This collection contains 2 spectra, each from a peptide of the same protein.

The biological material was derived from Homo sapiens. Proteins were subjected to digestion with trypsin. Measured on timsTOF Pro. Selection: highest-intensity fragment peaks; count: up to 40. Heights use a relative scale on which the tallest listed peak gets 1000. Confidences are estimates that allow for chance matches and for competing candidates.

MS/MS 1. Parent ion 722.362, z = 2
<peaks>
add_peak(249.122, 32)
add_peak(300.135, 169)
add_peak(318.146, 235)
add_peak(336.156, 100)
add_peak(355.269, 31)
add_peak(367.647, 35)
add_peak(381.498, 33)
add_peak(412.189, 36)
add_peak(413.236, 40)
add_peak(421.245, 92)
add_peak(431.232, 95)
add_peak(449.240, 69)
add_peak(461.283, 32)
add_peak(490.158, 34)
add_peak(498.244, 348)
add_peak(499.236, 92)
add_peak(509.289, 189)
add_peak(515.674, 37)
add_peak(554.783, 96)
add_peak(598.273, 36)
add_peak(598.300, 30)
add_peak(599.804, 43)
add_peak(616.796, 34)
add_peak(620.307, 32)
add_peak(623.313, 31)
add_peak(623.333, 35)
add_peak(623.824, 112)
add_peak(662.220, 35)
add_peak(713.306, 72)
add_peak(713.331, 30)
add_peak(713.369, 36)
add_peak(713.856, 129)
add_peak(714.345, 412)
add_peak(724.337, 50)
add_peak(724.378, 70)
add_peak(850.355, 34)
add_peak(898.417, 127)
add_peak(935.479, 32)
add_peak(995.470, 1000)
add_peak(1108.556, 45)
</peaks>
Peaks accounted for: y4 = 509.289 | y6 +SQ = 724.378 | y7 +C[+71.0371] = 898.417 | y8 +P = 995.470 | y8^2+ = 498.244 | y9 +I = 1108.556 | y9^2+ = 554.783 | y10^2+ +S = 598.300 | b2 +FT = 249.122 | b3 +S = 336.156 | b4 +I = 449.240 | y5-17 = 620.307 | b3-18 = 318.146 | b4-18 = 431.232 | a4 = 421.245 | prec-17^2+ = 713.856
First choice: FTSIPC[+71.0371]SQPQHK (confidence 99%)

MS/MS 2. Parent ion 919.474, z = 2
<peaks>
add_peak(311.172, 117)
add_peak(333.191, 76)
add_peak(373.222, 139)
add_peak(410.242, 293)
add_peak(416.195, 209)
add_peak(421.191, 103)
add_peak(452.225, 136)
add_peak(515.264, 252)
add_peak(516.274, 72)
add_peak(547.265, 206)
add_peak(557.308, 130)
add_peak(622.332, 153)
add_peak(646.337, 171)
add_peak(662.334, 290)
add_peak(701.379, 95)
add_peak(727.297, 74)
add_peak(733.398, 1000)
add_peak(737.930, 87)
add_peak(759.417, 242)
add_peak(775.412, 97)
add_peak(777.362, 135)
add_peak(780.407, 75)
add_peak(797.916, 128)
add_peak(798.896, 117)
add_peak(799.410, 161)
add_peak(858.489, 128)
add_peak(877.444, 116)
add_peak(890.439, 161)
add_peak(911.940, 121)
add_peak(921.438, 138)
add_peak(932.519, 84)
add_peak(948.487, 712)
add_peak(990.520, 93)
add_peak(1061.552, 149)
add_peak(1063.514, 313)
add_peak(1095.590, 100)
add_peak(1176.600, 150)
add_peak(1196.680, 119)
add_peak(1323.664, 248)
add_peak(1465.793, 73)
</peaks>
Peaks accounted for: y4 = 452.225 | y6 +GI = 622.332 | y8 +SA = 780.407 | y10 +PA = 948.487 | y11 +D = 1063.514 | y12 +L = 1176.600 | y13 +F = 1323.664 | y15^2+ +C[+71.0371]V = 798.896 | b3 +LQC[+71.0371] = 416.195 | b4 +V = 515.264 | b5 +F = 662.334 | b6 +L = 775.412 | b7 +D = 890.439 | C[+71.0371]VF internal = 421.191
First choice: LQC[+71.0371]VFLDPASAGIGYGR (confidence 99%)

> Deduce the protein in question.
Rho GTPase-activating protein 35 (ARHGAP35, Q9NRY4).

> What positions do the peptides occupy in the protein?
LQCVFLDPASAGIGYGR (728-744), FTSIPCSQPQHK (919-930).

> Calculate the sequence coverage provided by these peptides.
Coverage: 29 of 1499 residues, 2%.